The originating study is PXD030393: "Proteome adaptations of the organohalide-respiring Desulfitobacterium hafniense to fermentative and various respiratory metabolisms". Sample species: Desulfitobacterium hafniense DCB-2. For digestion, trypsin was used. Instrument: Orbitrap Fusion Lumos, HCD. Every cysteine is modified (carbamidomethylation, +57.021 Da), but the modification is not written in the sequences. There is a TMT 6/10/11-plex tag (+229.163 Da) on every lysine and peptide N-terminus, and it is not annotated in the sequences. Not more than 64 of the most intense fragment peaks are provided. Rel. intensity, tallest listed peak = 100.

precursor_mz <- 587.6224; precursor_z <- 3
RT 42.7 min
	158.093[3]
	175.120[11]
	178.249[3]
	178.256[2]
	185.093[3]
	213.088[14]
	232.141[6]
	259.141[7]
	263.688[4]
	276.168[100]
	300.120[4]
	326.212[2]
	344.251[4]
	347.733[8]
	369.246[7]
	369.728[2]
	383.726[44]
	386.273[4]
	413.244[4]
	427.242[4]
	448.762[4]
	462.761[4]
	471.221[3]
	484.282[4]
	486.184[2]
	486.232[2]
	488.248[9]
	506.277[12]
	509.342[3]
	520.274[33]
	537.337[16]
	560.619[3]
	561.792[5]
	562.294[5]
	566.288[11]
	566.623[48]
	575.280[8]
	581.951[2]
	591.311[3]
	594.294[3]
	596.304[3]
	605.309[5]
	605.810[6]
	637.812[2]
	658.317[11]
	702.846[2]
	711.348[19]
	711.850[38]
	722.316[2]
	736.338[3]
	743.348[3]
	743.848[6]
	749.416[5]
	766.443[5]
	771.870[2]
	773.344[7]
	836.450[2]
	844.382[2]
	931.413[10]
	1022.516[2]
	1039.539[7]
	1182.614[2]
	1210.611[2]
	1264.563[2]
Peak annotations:
y1 +R	175.120
y2 +T	276.168
y4 +PD	488.248
y5 +S	575.280
y6 +M[Oxidation]	722.316
b1 +R	386.273
b4(2+) +PAP	326.212
b5 +D	766.443
b5(2+)	383.726
b6(2+) +S	427.242
b7(2+) +A	462.761
b8 +D	1039.539
b8(2+)	520.274
b12(2+)	743.348
y1-NH3	158.093
y2-NH3	259.141
y4-NH3	471.221
y6-CH4SO	658.317
y7-CH4SO	773.344
y8-CH4SO	844.382
y9-CH4SO	931.413
b3-NH3	537.337
b5-NH3	749.416
b6-NH3	836.450
b8-NH3	1022.516
p-CH4SO(3+)	566.288
p-NH3(3+)	581.951
int(SP)	185.093
int(PD)	213.088
int(PDS)	300.120
int(PDSAD)	486.184
Leading candidate: RPAPDSADM[Oxidation]SPDTR
ID confidence: 99%
Lower-ranked matches: n/a
Molecular formula: C68[13C]4H118N21[15N]O27S; Calculated monoisotopic mass: 1759.8362 Da; Backbone bonds with an ion: 10 of 13; Protein: Uncharacterized protein (Dhaf_3277, B8G2E5); Organism: Desulfitobacterium hafniense; Neutral mass: 1759.845 Da; Order taken from the database: P2-P4, P11-D12